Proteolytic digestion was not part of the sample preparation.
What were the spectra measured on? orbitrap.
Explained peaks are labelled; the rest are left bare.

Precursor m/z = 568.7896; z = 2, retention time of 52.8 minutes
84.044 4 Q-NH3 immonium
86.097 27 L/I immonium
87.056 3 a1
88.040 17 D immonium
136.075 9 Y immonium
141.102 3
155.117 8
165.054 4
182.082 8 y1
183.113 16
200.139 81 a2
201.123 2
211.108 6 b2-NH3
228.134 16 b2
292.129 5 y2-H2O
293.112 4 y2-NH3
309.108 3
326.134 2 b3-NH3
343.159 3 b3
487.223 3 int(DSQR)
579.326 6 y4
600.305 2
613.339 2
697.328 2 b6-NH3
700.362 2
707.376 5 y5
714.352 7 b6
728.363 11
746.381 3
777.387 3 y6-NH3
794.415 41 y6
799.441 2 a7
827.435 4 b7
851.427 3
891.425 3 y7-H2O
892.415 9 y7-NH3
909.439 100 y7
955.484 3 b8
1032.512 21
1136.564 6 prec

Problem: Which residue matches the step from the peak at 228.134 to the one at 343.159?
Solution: The gap amounts to 115.025; the matching residue is aspartate (D) at residue mass 115.027.

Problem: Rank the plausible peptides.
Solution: NLDSQRLQY
P(correct): 99%

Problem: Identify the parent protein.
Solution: Ubiquitin-conjugating enzyme E2 variant 3 (UEVLD, Q8IX04), residues 320 to 328.

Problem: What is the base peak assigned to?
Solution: m/z: 909.439 | Ion: y7 | Description: the last 7 residues (DSQRLQY), charge 1+